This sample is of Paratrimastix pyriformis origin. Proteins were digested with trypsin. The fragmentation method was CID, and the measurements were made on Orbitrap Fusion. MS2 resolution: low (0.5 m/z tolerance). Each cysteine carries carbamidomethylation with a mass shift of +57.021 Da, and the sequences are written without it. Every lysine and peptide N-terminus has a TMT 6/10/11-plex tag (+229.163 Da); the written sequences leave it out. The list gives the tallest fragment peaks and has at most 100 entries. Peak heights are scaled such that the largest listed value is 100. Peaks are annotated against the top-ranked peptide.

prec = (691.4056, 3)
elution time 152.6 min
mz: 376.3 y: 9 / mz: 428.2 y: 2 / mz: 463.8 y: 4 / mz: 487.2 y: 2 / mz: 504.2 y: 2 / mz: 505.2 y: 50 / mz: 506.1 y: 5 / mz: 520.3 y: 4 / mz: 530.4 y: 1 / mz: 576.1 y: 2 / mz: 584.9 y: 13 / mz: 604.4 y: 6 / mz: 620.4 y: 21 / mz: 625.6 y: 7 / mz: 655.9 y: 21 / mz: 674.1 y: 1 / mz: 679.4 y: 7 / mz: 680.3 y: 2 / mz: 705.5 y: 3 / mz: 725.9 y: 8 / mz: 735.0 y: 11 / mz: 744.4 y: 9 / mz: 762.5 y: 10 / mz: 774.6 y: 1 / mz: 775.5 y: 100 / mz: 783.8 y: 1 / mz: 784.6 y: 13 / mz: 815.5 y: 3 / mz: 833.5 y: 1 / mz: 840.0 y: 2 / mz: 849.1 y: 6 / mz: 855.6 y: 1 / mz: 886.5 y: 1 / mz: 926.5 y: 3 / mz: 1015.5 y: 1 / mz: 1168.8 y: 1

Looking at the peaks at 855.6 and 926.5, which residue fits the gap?
The gap is 70.9, which matches alanine (A), residue mass 71.0.

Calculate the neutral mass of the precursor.
With 1.00728 as the proton mass, (m/z − 1.00728) × 3 = 2071.195 Da.

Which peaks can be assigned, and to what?
| m/z | ion |
|---|---|
| 376.3 | y1 +K |
| 505.2 | y2 +E |
| 604.4 | y3 +V |
| 705.5 | y4 +T |
| 762.5 | y5 +G |
| 833.5 | y6 +A |
| 855.6 | b6 |
| 926.5 | b7 +A |
| 463.8 | b7^2 |
| 520.3 | b8^2 +L |
| 1168.8 | b9 +E |
| 584.9 | b9^2 |
| 620.4 | b10^2 +A |
| 655.9 | b11^2 +A |
| 735.0 | b13^2 +GT |
| 849.1 | b15^2 +VE |
| 744.4 | y5-H2O |
| 815.5 | y6-H2O |
| 725.9 | b13-H2O^2 |
| 775.5 | b14-H2O^2 |
| 840.0 | b15-H2O^2 |
| 784.6 | b5 or b14^2 |
| 506.1 | y2 M+1 |

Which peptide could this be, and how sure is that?
AEQLIAALEAAGTVEK
Match confidence: firm, 99%

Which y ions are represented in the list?
y1, y2, y3, y4, y5 and y6.